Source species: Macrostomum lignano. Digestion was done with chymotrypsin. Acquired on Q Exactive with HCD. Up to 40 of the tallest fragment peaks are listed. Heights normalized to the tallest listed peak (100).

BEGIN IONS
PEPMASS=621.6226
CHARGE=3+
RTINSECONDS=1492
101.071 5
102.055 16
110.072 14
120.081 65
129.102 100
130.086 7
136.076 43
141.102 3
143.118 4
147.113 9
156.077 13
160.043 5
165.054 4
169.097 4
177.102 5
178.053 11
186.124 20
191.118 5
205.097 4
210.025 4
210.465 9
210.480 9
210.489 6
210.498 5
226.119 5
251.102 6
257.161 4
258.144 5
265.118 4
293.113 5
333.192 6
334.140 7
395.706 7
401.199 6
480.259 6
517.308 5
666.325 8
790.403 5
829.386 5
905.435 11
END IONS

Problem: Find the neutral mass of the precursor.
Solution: Using (m/z − 1.00728) × 3, the mass is 1861.846 Da.

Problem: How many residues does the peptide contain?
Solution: 16 residues long.

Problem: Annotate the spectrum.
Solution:
101.071	immonium Q
102.055	immonium E
120.081	immonium F
129.102	y1-18
130.086	y1-17
136.076	immonium Y
147.113	y1
177.102	a2
186.124	internal-GK
205.097	b2
257.161	y2-18
258.144	y2-17
265.118	internal-YE-28
293.113	internal-YE
333.192	b3
334.140	internal-FAD
395.706	y7(2+)
480.259	b4
517.308	y4
666.325	b6
790.403	y7
829.386	b7
905.435	y8

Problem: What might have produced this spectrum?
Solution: FGKFADYEDGSENKQK [high]